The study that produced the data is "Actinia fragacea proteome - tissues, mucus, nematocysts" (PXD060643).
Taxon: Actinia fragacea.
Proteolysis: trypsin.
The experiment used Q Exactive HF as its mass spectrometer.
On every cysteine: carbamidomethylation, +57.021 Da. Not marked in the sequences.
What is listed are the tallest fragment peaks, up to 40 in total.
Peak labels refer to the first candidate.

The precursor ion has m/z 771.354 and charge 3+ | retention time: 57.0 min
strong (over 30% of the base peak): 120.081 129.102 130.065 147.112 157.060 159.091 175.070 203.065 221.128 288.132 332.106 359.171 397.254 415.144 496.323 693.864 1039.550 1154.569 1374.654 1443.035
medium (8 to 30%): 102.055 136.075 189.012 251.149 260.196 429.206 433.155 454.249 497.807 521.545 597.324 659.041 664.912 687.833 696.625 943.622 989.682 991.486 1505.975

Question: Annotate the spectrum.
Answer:
* 147.112 = y1 +K
* 260.196 = y2 +L
* 397.254 = y3 +H
* 496.323 = y4 +V
* 1039.550 = y9
* 1154.569 = y10 +D
* 1374.654 = y12 +GY
* 687.833 = y12(2+)
* 203.065 = b2 +SD
* 332.106 = b3 +E
* 433.155 = b4 +T
* 129.102 = y1-H2O
* 454.249 = y8-NH3(2+)
* 415.144 = b4-H2O
* 175.070 = a2
* 251.149 = int. HL
* 288.132 = int. TW
* 359.171 = int. TWA
* 429.206 = int. SNQV
* 102.055 = Imm-E
* 120.081 = Imm-F
* 136.075 = Imm-Y
* 159.091 = Imm-W

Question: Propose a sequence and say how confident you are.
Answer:
- SDETWATFGYDDSNQVVHLK [very strong]

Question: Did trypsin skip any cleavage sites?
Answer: It has none.

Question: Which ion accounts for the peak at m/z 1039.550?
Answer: The signal at m/z 1039.550 is annotated y9: the last 9 residues (DSNQVVHLK), charge 1+.

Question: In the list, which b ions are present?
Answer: b2, b3 and b4.

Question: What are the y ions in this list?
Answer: y1, y2, y3, y4, y9, y10 and y12.